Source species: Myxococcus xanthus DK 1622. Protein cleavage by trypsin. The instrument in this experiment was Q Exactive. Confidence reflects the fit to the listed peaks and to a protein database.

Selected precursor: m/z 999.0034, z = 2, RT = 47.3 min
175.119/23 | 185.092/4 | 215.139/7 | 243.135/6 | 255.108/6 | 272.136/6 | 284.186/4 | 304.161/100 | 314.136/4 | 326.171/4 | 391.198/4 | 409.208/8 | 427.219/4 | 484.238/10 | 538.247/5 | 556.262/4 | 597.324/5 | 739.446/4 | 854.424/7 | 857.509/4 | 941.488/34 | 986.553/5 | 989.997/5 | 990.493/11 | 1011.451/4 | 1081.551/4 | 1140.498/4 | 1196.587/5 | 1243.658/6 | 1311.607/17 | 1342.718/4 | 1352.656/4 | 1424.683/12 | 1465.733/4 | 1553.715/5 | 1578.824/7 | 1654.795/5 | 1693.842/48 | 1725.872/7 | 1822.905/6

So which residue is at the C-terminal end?
Arginine, R.

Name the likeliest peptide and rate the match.
DRGYYVQEEVLLLDER
Reliability: 99%

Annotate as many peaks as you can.
y2 (304.161), b14 (1693.842), y15²⁺ (941.488), y1 (175.119), prec-NH3²⁺ (990.493), y14-H2O²⁺ (854.424), y14 (1725.872), b13 (1578.824), b2 (272.136), b2-NH3 (255.108), y10 (1243.658), b15 (1822.905), prec-H2O²⁺ (989.997), y8 (986.553), b8 (1011.451), y11 (1342.718), b9 (1140.498), int YVQ (391.198), y7 (857.509), b11 (1352.656), b12 (1465.733)

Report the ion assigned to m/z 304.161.
The ion y2 gives the peak at m/z 304.161; it corresponds to the last 2 residues (ER), charge 1+.

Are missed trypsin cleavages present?
Cleavage was missed after R2, for a total of 1.

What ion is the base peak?
The ion y2 accounts for m/z 304.161: the last 2 residues (ER), charge 1+.

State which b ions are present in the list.
b2, b8, b9, b11, b12, b13, b14 and b15.